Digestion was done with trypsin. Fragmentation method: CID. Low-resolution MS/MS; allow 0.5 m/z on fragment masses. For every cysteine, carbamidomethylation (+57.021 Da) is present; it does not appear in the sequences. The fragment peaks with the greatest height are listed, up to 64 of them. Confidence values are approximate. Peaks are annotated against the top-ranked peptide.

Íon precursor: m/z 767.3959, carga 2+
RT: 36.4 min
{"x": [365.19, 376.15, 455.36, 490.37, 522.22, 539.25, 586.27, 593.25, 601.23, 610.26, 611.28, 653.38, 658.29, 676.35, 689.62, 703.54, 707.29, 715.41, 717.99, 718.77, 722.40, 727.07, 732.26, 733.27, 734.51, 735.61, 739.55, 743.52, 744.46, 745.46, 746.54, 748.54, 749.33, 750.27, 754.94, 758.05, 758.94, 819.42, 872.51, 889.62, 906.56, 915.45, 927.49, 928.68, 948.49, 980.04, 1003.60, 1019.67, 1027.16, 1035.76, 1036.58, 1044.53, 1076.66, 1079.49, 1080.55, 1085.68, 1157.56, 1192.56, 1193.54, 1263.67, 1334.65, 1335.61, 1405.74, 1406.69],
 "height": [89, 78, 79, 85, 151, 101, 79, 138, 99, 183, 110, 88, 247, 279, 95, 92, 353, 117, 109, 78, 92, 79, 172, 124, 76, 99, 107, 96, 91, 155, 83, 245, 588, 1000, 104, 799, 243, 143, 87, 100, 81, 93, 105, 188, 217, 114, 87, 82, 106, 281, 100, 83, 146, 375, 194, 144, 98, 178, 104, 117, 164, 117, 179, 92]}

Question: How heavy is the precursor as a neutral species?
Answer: 1532.777 Da, obtained as 2 × (m/z − 1.00728).

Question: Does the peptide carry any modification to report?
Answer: The answer is no.

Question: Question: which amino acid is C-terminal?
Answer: Lysine, written K.

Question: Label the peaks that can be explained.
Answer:
490.37,y4
819.42,y7
948.49,y8
1079.49,y9
1192.56,y10
1263.67,y11
1334.65,y12
1405.74,y13
703.54,y13^2
455.36,b5
586.27,b6
715.41,b7
915.45,b9
1044.53,b10
1157.56,b11
758.05,prec-H2O^2
1080.55,y9 13C
1193.54,y10 13C
1335.61,y12 13C
1406.69,y13 13C

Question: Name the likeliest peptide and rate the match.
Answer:
1) KAAALMEAEELTEK | confident

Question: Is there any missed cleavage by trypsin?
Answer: 1 missed: after K1.

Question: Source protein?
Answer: tripeptidyl-peptidase II (CHLRE_16g675350v5, A0A2K3CVF8), residues 1317 to 1330.

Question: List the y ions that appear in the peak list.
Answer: y4, y7, y8, y9, y10, y11, y12 and y13.

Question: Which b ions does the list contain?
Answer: b5, b6, b7, b9, b10 and b11.